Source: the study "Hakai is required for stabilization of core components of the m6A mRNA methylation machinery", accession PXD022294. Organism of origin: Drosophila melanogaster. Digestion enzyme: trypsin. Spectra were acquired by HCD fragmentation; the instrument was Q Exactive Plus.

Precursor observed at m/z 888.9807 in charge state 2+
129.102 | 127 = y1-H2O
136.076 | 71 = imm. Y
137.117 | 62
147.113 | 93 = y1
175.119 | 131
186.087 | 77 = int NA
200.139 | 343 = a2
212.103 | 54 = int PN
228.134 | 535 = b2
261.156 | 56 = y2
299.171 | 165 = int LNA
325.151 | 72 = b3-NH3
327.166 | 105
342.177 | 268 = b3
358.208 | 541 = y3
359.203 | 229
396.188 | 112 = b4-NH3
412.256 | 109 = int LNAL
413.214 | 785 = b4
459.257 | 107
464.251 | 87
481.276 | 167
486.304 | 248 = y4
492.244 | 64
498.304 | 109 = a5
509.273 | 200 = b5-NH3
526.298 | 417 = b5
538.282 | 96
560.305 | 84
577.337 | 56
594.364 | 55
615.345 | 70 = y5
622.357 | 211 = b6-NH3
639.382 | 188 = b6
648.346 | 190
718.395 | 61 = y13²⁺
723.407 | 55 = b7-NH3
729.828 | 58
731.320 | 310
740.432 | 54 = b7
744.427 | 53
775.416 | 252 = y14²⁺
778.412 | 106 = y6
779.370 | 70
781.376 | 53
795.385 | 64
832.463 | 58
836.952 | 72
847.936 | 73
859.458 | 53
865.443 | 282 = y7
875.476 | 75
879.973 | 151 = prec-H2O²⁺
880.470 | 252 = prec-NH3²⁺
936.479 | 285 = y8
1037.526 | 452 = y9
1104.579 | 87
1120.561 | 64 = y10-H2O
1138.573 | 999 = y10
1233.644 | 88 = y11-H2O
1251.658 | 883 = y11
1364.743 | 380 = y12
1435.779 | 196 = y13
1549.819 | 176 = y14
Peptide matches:
1. NLNALLTTASYEKPNK - high, 99%
Modifications: none
Elemental formula: C78H129N21O26
Error: +2.9 ppm
Explained intensity: 80%
Bonds covered: 14 of 15
Protein: long-chain-fatty-acid--CoA ligase (Fatp1, E1JHE4)
Residues: 321-336
Species: Drosophila melanogaster
Residues the ladder does not order: N1-L2